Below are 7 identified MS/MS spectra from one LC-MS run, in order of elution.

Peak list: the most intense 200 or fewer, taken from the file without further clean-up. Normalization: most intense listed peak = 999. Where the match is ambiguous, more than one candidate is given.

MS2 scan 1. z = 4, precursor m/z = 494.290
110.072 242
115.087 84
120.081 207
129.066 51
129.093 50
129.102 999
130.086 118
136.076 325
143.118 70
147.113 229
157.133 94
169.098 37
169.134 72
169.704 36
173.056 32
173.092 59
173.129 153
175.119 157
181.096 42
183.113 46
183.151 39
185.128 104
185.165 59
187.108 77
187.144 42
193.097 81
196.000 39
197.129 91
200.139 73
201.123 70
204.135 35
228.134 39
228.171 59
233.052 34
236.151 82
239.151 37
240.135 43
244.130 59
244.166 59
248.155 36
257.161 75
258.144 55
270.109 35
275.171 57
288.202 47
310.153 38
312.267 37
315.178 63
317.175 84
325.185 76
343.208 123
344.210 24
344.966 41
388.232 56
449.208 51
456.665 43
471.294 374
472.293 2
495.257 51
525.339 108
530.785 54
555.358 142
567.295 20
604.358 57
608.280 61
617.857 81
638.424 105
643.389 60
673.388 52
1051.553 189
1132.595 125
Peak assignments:
m/z 110.072: Imm-H
m/z 129.102: y1-H2O
m/z 130.086: y1-NH3
m/z 147.113: y1
m/z 173.129: a2
m/z 183.113: b2-H2O
m/z 201.123: b2
m/z 236.151: y4^2
m/z 257.161: y2-H2O
m/z 258.144: y2-NH3
m/z 275.171: y2
m/z 310.153: int. TAH
m/z 325.185: int. PVQ
m/z 471.294: y4
m/z 525.339: b5
m/z 638.424: b6
m/z 1051.553: y9
Plausible peptides: {"SLKPVLLTAHQDTVPVQK": "90%"}

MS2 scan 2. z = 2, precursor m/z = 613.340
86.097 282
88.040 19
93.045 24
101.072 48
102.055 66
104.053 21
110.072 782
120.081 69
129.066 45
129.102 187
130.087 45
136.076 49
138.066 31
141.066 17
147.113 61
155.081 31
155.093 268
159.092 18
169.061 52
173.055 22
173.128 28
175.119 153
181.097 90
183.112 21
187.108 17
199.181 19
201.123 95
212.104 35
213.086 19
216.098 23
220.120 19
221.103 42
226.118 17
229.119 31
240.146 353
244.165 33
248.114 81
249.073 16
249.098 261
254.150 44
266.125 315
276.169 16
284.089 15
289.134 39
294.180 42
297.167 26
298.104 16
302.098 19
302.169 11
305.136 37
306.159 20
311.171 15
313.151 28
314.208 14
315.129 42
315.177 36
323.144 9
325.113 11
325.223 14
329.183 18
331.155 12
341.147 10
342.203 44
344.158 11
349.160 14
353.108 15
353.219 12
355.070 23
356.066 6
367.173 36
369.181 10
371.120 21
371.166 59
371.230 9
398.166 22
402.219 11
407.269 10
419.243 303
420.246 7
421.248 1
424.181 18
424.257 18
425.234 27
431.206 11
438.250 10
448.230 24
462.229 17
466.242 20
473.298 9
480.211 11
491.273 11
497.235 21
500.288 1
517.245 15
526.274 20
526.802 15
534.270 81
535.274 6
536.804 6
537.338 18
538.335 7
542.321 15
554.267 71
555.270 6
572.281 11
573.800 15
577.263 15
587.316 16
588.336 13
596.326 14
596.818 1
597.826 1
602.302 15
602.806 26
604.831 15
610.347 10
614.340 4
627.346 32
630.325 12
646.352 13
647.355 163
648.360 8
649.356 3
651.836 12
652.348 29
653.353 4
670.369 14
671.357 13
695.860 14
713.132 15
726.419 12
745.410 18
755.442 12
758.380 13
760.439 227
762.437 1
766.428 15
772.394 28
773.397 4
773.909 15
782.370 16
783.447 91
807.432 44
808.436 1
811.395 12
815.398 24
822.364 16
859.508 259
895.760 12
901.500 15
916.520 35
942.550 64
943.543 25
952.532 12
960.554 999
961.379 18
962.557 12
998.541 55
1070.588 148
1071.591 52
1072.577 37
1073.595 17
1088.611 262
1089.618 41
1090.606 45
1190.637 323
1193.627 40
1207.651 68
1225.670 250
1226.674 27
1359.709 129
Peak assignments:
m/z 86.097: Imm-L/I
m/z 88.040: Imm-D
m/z 101.072: Imm-Q
m/z 104.053: Imm-M
m/z 110.072: Imm-H
m/z 173.128: int. TV-CO
m/z 175.119: y1
m/z 183.112: int. TV-H2O
m/z 201.123: int. TV
m/z 229.119: int. LD
m/z 248.114: b2-H2O
m/z 249.098: b2-NH3
m/z 266.125: b2
m/z 289.134: y2-NH3
m/z 306.159: y2
m/z 311.171: int. QTV-H2O
m/z 314.208: int. TVL
m/z 315.177: y5-H2O^2
m/z 329.183: int. QTV
m/z 342.203: int. LLD
m/z 349.160: b3-H2O
m/z 367.173: b3
m/z 402.219: y3-NH3
m/z 419.243: y3
m/z 420.246: y3 M+1
m/z 421.248: y3 M+2
m/z 448.230: b4-H2O
m/z 466.242: b4
m/z 517.245: y4-NH3
m/z 534.270: y4
m/z 535.274: y4 M+1
m/z 604.831: p-NH3^2
m/z 630.325: y5-NH3
m/z 647.355: y5
m/z 648.360: y5 M+1
m/z 760.439: y6
m/z 807.432: b7
m/z 808.436: b7 M+1
m/z 859.508: y7
m/z 942.550: y8-H2O
m/z 960.554: y8
m/z 1088.611: y9
m/z 1089.618: y9 M+1
m/z 1225.670: p
m/z 1226.674: p M+1
Plausible peptides: {"HQTVLLDIMR": "99%"}

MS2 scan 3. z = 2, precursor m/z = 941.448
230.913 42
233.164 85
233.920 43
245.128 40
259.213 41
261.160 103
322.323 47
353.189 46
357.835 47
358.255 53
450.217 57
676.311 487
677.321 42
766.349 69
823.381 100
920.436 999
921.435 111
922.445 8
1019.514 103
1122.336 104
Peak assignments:
m/z 233.164: a2
m/z 245.128: int. PF
m/z 261.160: b2
m/z 450.217: y4
m/z 676.311: y6
m/z 677.321: y6 M+1
m/z 823.381: y7
m/z 920.436: y8
m/z 921.435: y8 M+1
m/z 922.445: y8 M+2
m/z 1019.514: y9
Plausible peptides: {"FLANSDSQVPFPEESSK": "90%"}

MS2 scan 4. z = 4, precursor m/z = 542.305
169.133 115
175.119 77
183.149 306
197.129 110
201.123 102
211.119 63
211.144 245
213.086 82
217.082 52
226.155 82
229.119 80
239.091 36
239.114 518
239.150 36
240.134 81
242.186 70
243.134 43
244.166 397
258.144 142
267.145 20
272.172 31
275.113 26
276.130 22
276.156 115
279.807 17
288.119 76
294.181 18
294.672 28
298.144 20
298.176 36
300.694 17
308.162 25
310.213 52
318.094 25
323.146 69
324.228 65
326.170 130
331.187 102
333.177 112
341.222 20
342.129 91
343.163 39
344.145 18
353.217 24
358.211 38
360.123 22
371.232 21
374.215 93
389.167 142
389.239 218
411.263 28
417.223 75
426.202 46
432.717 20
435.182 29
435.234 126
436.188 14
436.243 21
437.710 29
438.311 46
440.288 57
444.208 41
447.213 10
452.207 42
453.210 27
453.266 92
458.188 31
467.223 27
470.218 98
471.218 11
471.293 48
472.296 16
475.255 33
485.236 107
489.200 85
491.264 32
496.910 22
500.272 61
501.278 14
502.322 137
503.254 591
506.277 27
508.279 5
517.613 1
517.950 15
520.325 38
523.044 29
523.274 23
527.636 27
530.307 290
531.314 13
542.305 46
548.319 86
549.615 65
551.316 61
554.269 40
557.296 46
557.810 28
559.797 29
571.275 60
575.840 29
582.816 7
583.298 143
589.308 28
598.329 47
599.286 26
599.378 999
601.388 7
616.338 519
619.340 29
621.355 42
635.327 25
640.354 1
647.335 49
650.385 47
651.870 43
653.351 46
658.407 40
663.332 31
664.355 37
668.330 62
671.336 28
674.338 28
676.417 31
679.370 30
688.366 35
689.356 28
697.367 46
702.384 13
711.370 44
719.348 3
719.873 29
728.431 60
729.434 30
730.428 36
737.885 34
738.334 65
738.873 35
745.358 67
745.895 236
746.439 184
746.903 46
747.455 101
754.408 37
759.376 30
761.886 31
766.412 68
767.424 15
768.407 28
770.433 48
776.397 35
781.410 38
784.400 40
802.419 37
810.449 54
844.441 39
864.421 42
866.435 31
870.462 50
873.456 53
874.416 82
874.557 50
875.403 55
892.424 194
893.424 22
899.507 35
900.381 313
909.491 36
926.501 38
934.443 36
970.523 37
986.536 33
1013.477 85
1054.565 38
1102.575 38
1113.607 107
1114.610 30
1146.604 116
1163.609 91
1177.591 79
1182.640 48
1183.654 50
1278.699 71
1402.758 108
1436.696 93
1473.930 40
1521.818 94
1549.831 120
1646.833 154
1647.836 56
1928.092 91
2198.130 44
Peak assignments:
m/z 211.119: a2
m/z 239.114: b2
m/z 258.144: y2-H2O
m/z 276.156: y2
m/z 298.176: int. TPV
m/z 310.213: int. PVL
m/z 324.228: int. PLI
m/z 342.129: int. PDE
m/z 358.211: int. FPL
m/z 371.232: y3-H2O
m/z 389.239: y3
m/z 411.263: int. TPVL
m/z 417.223: b4-H2O
m/z 435.234: b4
m/z 436.243: b8-NH3^2
m/z 471.293: int. FPLI
m/z 472.296: int. FPLI M+1
m/z 489.200: int. PDEF
m/z 500.272: b9-H2O^2
m/z 501.278: int. QKFP
m/z 502.322: y4
m/z 520.325: a5
m/z 523.274: b13^3
m/z 530.307: b5-H2O
m/z 531.314: b5-H2O M+1
m/z 542.305: p^4
m/z 548.319: b5
m/z 582.816: b10^2
m/z 599.378: y5
m/z 650.385: int. PVLKPD
m/z 658.407: b6-H2O
m/z 676.417: b6
m/z 688.366: y11-H2O^2
m/z 697.367: y11^2
m/z 728.431: y6-H2O
m/z 729.434: y6-H2O M+1
m/z 745.895: y12^2
m/z 746.439: y6
m/z 874.557: y7
m/z 1146.604: b10-H2O
m/z 1278.699: y10
m/z 1402.758: b12-H2O
m/z 1549.831: b13-H2O
m/z 1928.092: y16
Plausible peptides: {"HTPVLKPDEFQKFPLIEK": "99%"}

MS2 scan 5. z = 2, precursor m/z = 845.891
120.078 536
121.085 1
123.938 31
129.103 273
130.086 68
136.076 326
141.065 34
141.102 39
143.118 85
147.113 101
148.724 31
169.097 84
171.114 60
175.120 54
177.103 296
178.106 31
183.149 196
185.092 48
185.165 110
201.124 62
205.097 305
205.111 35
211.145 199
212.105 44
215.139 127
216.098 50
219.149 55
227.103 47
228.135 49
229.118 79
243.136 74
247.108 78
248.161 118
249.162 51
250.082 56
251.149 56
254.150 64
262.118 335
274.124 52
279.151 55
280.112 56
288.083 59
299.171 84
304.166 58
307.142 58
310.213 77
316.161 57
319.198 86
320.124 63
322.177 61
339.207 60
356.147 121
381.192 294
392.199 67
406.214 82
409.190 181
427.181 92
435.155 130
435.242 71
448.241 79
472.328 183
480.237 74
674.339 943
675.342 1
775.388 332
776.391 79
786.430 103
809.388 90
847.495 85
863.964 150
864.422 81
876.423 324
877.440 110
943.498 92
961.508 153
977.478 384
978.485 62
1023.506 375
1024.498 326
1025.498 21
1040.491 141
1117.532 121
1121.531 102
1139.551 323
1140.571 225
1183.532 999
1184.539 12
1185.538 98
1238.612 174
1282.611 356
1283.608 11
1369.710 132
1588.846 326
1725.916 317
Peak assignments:
m/z 120.078: Imm-F
m/z 129.103: y1-H2O
m/z 130.086: y1-NH3
m/z 147.113: y1
m/z 177.103: a2
m/z 178.106: a2 M+1
m/z 205.097: b2
m/z 227.103: int. PE
m/z 248.161: y2
m/z 262.118: b3
m/z 304.166: int. GFV
m/z 319.198: y3
m/z 356.147: int. PEE
m/z 381.192: a4
m/z 409.190: b4
m/z 427.181: int. PEEA
m/z 448.241: y4
m/z 674.339: y6
m/z 675.342: y6 M+1
m/z 775.388: y7
m/z 776.391: y7 M+1
m/z 876.423: y8
m/z 1023.506: y9
m/z 1183.532: y10
m/z 1184.539: y10 M+1
m/z 1282.611: y11
m/z 1283.608: y11 M+1
Plausible peptides: {"GFGFVC(cam)FTTPEEATK": "99%"}

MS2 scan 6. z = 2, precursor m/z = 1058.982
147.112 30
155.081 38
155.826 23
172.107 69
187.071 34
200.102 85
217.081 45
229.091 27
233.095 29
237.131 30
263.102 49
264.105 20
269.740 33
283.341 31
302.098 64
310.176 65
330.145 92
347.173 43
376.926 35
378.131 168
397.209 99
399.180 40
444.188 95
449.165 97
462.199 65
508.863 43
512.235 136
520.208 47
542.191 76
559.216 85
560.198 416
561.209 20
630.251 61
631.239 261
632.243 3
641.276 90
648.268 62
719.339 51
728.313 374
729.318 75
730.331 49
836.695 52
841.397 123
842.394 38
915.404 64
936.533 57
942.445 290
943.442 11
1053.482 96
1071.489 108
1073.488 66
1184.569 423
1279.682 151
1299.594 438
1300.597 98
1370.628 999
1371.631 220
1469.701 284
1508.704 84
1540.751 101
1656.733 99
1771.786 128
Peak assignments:
m/z 147.112: y1
m/z 172.107: a2
m/z 187.071: int. DA
m/z 200.102: b2
m/z 217.081: int. SE
m/z 263.102: int. FD
m/z 264.105: int. FD M+1
m/z 302.098: int. DDA
m/z 310.176: y2
m/z 330.145: b3-NH3
m/z 347.173: b3
m/z 378.131: int. FDD
m/z 397.209: y3
m/z 444.188: b4-H2O
m/z 449.165: int. AFDD
m/z 462.199: b4
m/z 512.235: y4
m/z 559.216: b5-H2O
m/z 560.198: b5-NH3
m/z 630.251: b6-H2O
m/z 631.239: b6-NH3
m/z 632.243: b6-NH3 M+1
m/z 641.276: y5
m/z 648.268: b6
m/z 728.313: y6
m/z 729.318: y6 M+1
m/z 841.397: y7
m/z 842.394: y7 M+1
m/z 942.445: y8
m/z 943.442: y8 M+1
m/z 1053.482: y9-H2O
m/z 1071.489: y9
m/z 1184.569: y10
m/z 1299.594: y11
m/z 1300.597: y11 M+1
m/z 1370.628: y12
m/z 1371.631: y12 M+1
m/z 1469.701: y13
m/z 1540.751: y14
Plausible peptides: {"QAFDDAVADLETLSEDSYK": "99%"}

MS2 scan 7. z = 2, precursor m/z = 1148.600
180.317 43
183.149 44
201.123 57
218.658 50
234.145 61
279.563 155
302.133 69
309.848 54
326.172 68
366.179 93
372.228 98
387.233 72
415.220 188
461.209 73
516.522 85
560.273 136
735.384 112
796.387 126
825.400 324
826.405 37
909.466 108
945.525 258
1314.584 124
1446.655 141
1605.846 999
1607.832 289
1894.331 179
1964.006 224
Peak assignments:
m/z 201.123: b2
m/z 234.145: y2
m/z 302.133: int. SVD
m/z 326.172: int. PLD
m/z 415.220: b4
m/z 560.273: int. PLDSF
m/z 735.384: y7
m/z 945.525: y9
m/z 1605.846: y15
Plausible peptides: {"ISVDLYPLDSFTPISTVVDSK": "90%"}

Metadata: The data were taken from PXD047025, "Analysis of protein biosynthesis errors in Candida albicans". Species: Candida albicans. The digesting enzyme was trypsin. MS used: Q Exactive.